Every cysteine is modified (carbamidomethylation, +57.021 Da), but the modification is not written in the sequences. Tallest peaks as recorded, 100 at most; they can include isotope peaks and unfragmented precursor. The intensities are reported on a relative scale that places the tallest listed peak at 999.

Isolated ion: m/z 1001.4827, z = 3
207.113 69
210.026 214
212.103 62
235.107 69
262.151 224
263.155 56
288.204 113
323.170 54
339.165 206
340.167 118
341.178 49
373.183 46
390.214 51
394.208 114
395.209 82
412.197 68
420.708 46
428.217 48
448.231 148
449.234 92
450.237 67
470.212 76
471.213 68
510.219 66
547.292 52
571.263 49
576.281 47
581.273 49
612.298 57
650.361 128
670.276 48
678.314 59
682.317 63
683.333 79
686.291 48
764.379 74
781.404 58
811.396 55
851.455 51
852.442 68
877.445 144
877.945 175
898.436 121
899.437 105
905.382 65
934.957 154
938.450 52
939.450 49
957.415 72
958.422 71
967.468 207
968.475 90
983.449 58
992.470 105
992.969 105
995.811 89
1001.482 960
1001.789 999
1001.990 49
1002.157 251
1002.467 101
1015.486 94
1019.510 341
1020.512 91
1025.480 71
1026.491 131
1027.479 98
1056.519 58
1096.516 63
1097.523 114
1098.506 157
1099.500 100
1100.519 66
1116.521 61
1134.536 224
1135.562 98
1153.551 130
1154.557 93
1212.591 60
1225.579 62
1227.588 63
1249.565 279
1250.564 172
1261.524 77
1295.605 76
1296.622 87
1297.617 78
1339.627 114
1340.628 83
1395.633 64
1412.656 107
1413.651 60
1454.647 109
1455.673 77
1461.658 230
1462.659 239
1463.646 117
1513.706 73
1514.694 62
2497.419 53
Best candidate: VPWQPSRFGRENLADDDMAQLWGTGR
Confidence: probable, 90%
Other possibilities: none
PTMs: none
Formula: C131H196N40O40S
Calculated monoisotopic mass: 3001.4253 Da
Explained intensity: 29%
Bonds covered: 5 of 25
Protein's organism: Leishmania tarentolae
Observed mass: 3001.426 Da
Stretches of unproven order: V1-R7, F8-D15, M18-W22, G23-R26
Identified fragments:
- 373.18: y4-NH3
- 390.21: y4
- 412.20: internal PWQ
- 428.22: internal ENLA
- 448.23: internal SRFG
- 449.23: internal SRFG iso1
- 851.46: b7
- 877.45: b15^2
- 877.95: b15^2 iso1
- 934.96: b16^2
- 992.47: b17^2
- 992.97: b17^2 iso1
- 995.81: precursor-NH3^3
- 1001.48: precursor^3
- 1019.51: y9
- 1020.51: y9 iso1
- 1116.52: y10-H2O
- 1134.54: y10
- 1249.57: y11
- 1250.56: y11 iso1

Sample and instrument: The study covers Leishmania tarentolae and Trypanosoma cruzi cruzi. The sample was digested using trypsin. Instrument and fragmentation method: Q Exactive, HCD.